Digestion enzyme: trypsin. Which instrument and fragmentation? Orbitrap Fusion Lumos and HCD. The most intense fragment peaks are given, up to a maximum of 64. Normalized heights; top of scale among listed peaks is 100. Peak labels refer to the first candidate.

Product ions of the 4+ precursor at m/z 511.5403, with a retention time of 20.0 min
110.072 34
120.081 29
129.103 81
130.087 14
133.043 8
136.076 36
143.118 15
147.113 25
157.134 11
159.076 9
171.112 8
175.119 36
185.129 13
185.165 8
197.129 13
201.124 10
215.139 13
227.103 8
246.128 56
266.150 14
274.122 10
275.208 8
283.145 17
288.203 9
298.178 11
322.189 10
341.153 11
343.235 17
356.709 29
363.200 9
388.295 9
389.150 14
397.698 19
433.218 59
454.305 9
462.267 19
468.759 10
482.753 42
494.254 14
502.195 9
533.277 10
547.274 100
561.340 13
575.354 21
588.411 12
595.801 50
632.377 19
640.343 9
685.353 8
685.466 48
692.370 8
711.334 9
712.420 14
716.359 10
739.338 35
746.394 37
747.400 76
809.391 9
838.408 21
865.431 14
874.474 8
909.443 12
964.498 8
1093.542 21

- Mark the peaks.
  147.11 (y1); 275.21 (y2); 388.30 (y3); 588.41 (y5); 685.47 (y6); 343.24 (y6^2+); 159.08 (b2); 397.70 (b7^2+); 865.43 (b8); 433.22 (b8^2+); 964.50 (b9); 482.75 (b9^2+); 1093.54 (b10); 547.27 (b10^2+); 595.80 (b11^2+); 129.10 (y1-H2O); 130.09 (y1-NH3); 266.15 (internal-PPA); 298.18 (internal-PTV); 110.07 (immonium H)

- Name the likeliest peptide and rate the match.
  {"TGNRHDLAVEPPAPTVLKK": "99%"}
Further peaks fit a co-eluting peptide: C[+57.0215]LDAVVSTR (2+), giving 175.12 (y1); 274.12 (b2); 363.20 (y3); 389.15 (b3); 462.27 (y4); 561.34 (y5); 632.38 (y6); 747.40 (y7)